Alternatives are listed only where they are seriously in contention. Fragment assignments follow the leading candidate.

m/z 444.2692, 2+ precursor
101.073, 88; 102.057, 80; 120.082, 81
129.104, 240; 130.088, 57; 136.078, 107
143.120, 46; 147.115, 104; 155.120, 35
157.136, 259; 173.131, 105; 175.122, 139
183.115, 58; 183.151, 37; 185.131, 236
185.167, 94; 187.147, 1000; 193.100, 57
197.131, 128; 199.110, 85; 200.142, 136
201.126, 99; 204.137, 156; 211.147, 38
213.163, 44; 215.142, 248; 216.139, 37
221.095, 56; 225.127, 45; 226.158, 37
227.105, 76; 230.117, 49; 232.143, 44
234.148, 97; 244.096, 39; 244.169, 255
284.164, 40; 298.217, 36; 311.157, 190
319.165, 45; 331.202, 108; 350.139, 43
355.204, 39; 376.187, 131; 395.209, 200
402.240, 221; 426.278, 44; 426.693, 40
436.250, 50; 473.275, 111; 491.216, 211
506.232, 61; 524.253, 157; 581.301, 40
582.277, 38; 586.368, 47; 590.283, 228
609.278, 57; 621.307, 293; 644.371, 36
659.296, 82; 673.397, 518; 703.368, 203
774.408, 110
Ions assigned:
147.115	y1+ +K
244.169	y2+ +P
473.275	y4+ +TQ
586.368	y5+ +L
673.397	y6+ +S
215.142	b2+ +TL
644.371	b6+
129.104	y1-H2O+
130.088	y1-NH3+
226.158	y2-H2O+
355.204	y3-NH3+
197.131	b2-H2O+
284.164	b3-H2O+
187.147	a2+
101.073	Imm-Q
Top candidate: TLSLTQPK
Confidence in the match: 98%
Mods: none
Formula: C39H70N10O13
Precursor error: +12.9 ppm
Share of listed intensity explained: 37%
Cleavages seen: 5 of 7
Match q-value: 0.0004
Precursor neutral mass: 886.524 Da

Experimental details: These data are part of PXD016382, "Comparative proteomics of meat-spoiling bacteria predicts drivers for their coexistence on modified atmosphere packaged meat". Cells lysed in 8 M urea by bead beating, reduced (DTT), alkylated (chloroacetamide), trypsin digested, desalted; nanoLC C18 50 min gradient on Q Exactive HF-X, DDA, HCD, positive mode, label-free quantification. Conditions of this sample: material: bacterial cells; medium: meat simulation medium; time: exponential growth phase. Protein digestion was performed with trypsin. Fragmentation by HCD; spectra measured on Q Exactive HF-X.